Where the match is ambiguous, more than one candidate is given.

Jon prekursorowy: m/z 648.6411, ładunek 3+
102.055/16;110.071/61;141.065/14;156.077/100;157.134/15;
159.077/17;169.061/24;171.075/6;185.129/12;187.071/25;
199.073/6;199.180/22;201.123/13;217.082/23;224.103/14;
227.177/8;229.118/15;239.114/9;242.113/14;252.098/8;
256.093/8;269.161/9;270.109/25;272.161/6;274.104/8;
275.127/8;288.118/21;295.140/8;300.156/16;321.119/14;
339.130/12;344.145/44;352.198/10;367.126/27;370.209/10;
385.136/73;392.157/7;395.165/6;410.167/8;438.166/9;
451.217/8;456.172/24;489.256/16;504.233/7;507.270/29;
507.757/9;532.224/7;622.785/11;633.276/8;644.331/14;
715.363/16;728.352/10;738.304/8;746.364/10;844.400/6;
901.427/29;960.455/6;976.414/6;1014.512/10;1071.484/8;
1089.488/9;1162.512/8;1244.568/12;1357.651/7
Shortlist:
  EGTDALLDDLGEAHHTLH | 0.99
Modified residues: none; Elemental formula: C82H126N24O31; Intensity explained: 77%; Bonds covered: 13 of 17; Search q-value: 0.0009; Measured neutral mass: 1942.901 Da
Marked peaks: 102.055 [a1+]; 110.071 [immonium H]; 156.077 [y1+]; 157.134 [int(AL-CO)]; 159.077 [a2+]; 169.061 [b2-H2O+]; 185.129 [int(AL)]; 187.071 [b2+]; 199.073 [int(TD-H2O)]; 199.180 [int(LL-CO)]; 201.123 [int(LD-CO)]; 217.082 [int(TD)]; 227.177 [int(LL)]; 229.118 [int(LD)]; 239.114 [int(HT)]; 256.093 [int(GTD-H2O)]; 269.161 [y2+]; 270.109 [b3-H2O+]; 274.104 [int(GTD)]; 275.127 [int(HH)]; 288.118 [b3+]; 300.156 [int(DAL)]; 344.145 [int(LDD)]; 352.198 [y3-H2O+]; 370.209 [y3+]; 385.136 [b4-H2O+]; 395.165 [int(GEAH)]; 451.217 [y8++]; 456.172 [b5-H2O+]; 489.256 [y4-H2O+]; 507.270 [y4+]; 507.757 [y9++]; 622.785 [y11++]; 644.331 [y5+]; 715.363 [y6+]; 844.400 [y7+]; 901.427 [y8+]; 1014.512 [y9+]; 1244.568 [y11+]; 1357.651 [y12+]

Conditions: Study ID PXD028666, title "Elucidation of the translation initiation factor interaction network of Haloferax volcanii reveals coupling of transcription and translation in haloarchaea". Organism(s): Haloferax volcanii. The study maps the protein-protein interaction network of archaeal translation initiation factors and RNA polymerase subunits in Haloferax volcanii. N-terminally His6-tagged baits were overproduced in deletion or wild-type strains, affinity isolated under high salt, and co-isolated proteins identified by LC-MS/MS, with DHFR-overproducing and empty-vector strains as negative controls, in three biological replicates. Recorded for this sample: material: cytoplasmic extract, nickel affinity eluate; extract: His6-tag co-affinity isolation, tryptic digest. Digested with trypsin. The instrument in this experiment was LTQ Orbitrap Velos; ions were fragmented by HCD.